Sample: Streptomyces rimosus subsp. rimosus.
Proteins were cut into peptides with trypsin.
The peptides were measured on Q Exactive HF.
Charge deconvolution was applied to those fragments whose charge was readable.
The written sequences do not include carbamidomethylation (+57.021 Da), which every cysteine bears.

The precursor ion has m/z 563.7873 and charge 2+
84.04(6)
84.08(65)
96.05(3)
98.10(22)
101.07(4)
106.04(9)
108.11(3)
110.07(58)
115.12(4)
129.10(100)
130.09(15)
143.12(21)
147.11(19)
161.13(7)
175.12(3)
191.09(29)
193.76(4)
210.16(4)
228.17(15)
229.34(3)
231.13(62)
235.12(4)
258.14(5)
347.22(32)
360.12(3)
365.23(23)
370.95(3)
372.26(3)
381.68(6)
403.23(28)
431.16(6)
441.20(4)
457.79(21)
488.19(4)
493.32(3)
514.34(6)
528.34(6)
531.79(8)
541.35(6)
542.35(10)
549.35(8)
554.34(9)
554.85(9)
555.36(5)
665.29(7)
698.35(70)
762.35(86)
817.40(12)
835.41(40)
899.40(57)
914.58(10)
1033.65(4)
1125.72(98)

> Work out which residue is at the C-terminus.
Lysine, i.e. K.

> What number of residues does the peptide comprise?
Number of residues: 10.

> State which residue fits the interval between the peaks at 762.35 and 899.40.
Taking the difference yields 137.05, in agreement with histidine (H), residue mass 137.06.

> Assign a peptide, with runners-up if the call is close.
{"VKHPM[+15.9949]DAGQK": "very high, 99%"}

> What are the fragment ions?
mz,ion
147.11,y1
403.23,y4
665.29,y6
762.35,y7
381.68,y7^2+
899.40,y8
228.17,b2
365.23,b3
129.10,y1-18
130.09,y1-17
258.14,y2-17
698.35,y7-64
835.41,y8-64
441.20,y8-18^2+
210.16,b2-18
347.22,b3-18
531.79,p-64^2+
431.16,internal PM[+15.9949]DA
84.04,immonium Q-17
84.08,immonium K-17
101.07,immonium Q
110.07,immonium H